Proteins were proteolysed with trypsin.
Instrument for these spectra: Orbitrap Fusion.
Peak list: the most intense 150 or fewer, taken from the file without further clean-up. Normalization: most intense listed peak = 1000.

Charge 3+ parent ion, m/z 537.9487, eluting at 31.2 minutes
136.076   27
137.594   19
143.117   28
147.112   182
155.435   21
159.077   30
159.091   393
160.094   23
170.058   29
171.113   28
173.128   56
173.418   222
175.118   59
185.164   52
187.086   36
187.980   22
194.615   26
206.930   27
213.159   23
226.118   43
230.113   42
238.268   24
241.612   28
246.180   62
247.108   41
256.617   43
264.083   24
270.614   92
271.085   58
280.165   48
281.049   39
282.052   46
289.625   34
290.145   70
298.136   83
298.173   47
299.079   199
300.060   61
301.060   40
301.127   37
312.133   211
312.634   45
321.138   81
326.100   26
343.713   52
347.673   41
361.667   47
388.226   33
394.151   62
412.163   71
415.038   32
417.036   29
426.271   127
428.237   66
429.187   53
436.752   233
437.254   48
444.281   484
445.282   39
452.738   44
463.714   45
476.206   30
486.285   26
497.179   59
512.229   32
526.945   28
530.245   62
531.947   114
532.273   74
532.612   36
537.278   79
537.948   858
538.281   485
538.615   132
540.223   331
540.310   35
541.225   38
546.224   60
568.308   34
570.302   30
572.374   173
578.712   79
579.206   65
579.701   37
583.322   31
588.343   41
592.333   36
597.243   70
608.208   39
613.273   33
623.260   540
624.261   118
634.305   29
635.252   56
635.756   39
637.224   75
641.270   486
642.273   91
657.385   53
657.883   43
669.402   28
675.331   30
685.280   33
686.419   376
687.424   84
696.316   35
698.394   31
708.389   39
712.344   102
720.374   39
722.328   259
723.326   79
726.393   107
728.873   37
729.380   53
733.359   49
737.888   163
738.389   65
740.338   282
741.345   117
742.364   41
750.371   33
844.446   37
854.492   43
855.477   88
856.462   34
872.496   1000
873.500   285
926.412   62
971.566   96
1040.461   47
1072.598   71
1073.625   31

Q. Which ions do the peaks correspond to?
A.
147.112: y1
246.180: y2
444.281: y4
572.374: y5
686.419: y6
343.713: y6 2+
872.496: y7
436.752: y7 2+
971.566: y8
486.285: y8 2+
657.385: y11 2+
737.888: y12 2+
299.079: b2
412.163: b3
540.223: b4
270.614: b4 2+
641.270: b5
321.138: b5 2+
740.338: b6
926.412: b7
463.714: b7 2+
1040.461: b8
733.359: b12 2+
426.271: y4-H2O
854.492: y7-H2O
855.477: y7-NH3
428.237: y7-NH3 2+
729.380: y12-NH3 2+
394.151: b3-H2O
623.260: b5-H2O
312.133: b5-H2O 2+
722.328: b6-H2O
361.667: b6-H2O 2+
271.085: a2
512.229: a4
613.273: a5
712.344: a6
531.947: precursor-H2O 3+
532.273: precursor-NH3 3+
537.948: precursor 3+
230.113: int(QT)
280.165: int(PTV-H2O)
298.173: int(PTV)
301.127: int(WN)
159.091: imm(W)
160.094: imm(W) isotope
312.634: b5-H2O 2+ isotope
437.254: y7 2+ isotope
445.282: y4 isotope
532.612: precursor-NH3 3+ isotope
538.281: precursor 3+ isotope
538.615: precursor 3+ 2nd isotope
541.225: b4 isotope
624.261: b5-H2O isotope
642.273: b5 isotope
657.883: y11 2+ isotope
687.424: y6 isotope
723.326: b6-H2O isotope
738.389: y12 2+ isotope
741.345: b6 isotope
873.500: y7 isotope

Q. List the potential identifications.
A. HC[Carboxymethyl]LQTVWNKPTVK
Assignment confidence: 99%